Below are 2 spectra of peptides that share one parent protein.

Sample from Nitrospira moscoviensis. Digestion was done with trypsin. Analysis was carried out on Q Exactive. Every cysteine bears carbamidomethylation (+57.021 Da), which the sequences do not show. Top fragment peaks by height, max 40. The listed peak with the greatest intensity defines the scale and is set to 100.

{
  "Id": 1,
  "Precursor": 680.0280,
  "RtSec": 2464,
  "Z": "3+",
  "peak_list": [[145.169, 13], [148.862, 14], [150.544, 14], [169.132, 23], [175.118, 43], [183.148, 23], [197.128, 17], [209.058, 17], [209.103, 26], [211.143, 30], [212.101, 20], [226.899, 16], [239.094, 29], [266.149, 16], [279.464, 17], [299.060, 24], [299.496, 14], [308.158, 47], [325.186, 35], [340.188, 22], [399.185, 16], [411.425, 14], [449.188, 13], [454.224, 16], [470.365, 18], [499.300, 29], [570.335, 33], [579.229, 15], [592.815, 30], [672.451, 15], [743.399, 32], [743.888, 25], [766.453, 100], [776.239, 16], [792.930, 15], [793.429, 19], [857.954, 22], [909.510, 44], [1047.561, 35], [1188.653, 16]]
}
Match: NPLEVTSIHGSHPVAPAGVR
ID confidence: near certain, 99%
Assigned peaks: 766.453 is y8; 308.158 is b3-NH3; 175.118 is y1; 1047.561 is y11; 325.186 is b3; 570.335 is y6; 743.399 is y15++; 211.143 is int(PL); 592.815 is y12++; 499.300 is y5; 183.148 is int(PL-CO); 169.132 is int(PV-CO); 340.188 is int(PLE); 212.101 is b2; 793.429 is y16++ isotope; 197.128 is int(PV); 454.224 is b4; 792.930 is y16++

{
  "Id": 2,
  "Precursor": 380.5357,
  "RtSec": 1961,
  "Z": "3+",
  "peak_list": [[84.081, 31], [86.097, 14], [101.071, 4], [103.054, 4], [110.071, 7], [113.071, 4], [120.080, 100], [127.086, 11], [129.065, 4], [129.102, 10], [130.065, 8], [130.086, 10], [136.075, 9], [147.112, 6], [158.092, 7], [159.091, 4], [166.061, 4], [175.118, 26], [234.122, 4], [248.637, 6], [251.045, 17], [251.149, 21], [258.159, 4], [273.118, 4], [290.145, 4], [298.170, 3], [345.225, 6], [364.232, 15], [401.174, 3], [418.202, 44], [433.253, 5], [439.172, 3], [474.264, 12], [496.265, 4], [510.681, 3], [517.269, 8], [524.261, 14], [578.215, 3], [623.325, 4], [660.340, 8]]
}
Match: IHLCVVGADR
ID confidence: near certain, 99%
Assigned peaks: 418.202 is y4; 175.118 is y1; 251.149 is b2; 364.232 is b3; 86.097 is immonium L/I; 524.261 is b4; 517.269 is y5; 110.071 is immonium H; 158.092 is y1-NH3; 273.118 is y2-NH3; 623.325 is b5; 290.145 is y2; 496.265 is a4; 401.174 is y4-NH3

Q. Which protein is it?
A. Methylthioribose-1-phosphate isomerase (mtnA, A0A0K2GCA0).

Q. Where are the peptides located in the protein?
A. IHLCVVGADR (228-237), NPLEVTSIHGSHPVAPAGVR (289-308).

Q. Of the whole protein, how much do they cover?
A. In residues: 30 of 342, or 9%.